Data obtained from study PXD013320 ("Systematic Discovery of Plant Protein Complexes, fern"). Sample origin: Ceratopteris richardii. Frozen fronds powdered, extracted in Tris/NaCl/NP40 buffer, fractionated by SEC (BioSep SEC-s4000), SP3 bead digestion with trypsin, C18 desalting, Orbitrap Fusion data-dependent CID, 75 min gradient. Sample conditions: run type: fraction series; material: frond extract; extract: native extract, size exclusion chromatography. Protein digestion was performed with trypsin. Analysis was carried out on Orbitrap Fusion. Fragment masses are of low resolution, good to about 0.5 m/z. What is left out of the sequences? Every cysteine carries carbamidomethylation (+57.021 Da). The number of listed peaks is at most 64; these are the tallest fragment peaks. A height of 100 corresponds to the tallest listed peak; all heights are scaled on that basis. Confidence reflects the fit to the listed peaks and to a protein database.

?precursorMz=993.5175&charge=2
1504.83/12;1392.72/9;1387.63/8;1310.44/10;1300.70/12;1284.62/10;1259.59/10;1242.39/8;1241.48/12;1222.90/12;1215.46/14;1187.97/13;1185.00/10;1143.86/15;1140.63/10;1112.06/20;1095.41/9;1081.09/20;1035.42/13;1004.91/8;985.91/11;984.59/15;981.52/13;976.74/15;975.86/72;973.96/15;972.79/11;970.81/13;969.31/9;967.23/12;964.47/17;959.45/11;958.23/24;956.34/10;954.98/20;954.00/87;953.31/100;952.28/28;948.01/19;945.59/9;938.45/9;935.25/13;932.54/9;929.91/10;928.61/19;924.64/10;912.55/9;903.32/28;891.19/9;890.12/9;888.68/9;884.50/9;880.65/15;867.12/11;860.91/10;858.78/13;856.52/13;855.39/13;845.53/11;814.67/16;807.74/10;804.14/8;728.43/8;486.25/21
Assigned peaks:
486.25	b5 or y4
728.43	y6
928.61	b9
981.52	b10-H2O
984.59	precursor-H2O^2
1300.70	y12
1387.63	b14
Candidate: EDGLASIIEASTAELPLEK - fairly high, 90%
Mods: none
Chemical formula: C86H144N20O33
Theoretical neutral mass: 1985.0205 Da
Precursor mass error: -0.0 ppm
Matched intensity: 9%
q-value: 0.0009
Protein: ER membrane protein complex subunit 1 (KP509_28G050000, A0A8T2RE91)
Position in protein: 423-441
Organism: Ceratopteris richardii
Precursor neutral mass: 1985.020 Da